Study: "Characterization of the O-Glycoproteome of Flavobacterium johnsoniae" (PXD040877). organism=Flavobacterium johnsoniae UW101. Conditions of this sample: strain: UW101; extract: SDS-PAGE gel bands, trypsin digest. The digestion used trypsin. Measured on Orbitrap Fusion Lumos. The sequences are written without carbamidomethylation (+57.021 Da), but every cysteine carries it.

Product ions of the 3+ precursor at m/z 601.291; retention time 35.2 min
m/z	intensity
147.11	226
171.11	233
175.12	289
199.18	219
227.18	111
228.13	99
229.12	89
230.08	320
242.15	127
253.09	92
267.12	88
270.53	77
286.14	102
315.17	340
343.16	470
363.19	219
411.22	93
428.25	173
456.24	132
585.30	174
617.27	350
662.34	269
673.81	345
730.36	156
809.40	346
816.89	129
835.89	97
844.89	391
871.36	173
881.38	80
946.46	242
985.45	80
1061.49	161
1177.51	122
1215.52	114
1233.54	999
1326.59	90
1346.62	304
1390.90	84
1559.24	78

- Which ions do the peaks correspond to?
  147.11,y1
171.11,b2
199.18,internal LI-CO
227.18,internal LI
228.13,b3
229.12,internal DL
230.08,internal GGD
253.09,internal DH
286.14,internal GDL
315.17,a4
343.16,b4
363.19,y3
428.25,a5
456.24,b5
617.27,y11(2+)
662.34,y6
673.81,y12(2+)
730.36,y13(2+)
809.40,y7
835.89,y16-H2O(2+)
844.89,y16(2+)
946.46,y8
1061.49,y9
1215.52,y11-H2O
1233.54,y11
1346.62,y12

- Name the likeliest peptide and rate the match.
  IGGDLIGDDHFGLESEK
Match probability: 99%

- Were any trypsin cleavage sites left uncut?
  No site was missed.

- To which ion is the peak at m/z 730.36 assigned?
  You are looking at y13(2+) at m/z 730.36, which corresponds to the last 13 residues (LIGDDHFGLESEK), charge 2+.

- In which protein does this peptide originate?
  Hypothetical lipoprotein (Fjoh_0823, A5FLQ8), residues 29 to 45.

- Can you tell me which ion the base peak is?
  The signal at m/z 1233.54 is annotated y11: the last 11 residues (GDDHFGLESEK), charge 1+.